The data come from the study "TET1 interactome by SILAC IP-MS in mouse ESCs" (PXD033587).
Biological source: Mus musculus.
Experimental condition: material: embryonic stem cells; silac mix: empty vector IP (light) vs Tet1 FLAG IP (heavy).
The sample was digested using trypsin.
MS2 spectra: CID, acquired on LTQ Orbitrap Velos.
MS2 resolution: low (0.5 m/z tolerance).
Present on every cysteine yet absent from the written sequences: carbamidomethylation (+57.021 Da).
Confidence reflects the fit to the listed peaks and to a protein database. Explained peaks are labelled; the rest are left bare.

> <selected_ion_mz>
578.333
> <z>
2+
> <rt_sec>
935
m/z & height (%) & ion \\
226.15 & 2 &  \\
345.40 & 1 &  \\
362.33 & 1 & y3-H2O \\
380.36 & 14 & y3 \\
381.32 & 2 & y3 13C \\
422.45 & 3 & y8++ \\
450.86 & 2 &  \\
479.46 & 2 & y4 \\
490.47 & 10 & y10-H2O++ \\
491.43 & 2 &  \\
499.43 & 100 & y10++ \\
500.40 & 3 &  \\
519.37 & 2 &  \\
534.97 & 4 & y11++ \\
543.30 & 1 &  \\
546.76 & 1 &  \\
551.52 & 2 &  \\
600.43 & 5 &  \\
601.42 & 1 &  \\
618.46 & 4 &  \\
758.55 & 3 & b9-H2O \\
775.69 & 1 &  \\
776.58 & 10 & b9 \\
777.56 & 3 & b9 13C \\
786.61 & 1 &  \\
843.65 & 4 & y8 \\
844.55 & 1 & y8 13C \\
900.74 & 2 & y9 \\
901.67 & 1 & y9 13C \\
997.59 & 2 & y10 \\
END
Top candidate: SAPGGGNK[+8.0142]VPQK[+8.0142] - 99%
Elemental formula: C36[13C]12H82N12[15N]4O16 | Theoretical neutral mass: 1154.6379 Da | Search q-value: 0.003 | From protein: Nucleophosmin (Npm1, Q61937) | Position in protein: 143-154 | Taxon: Mus musculus | Precursor neutral mass: 1154.651 Da | Order not fixed by the main ion series: G5-K8, P10-K12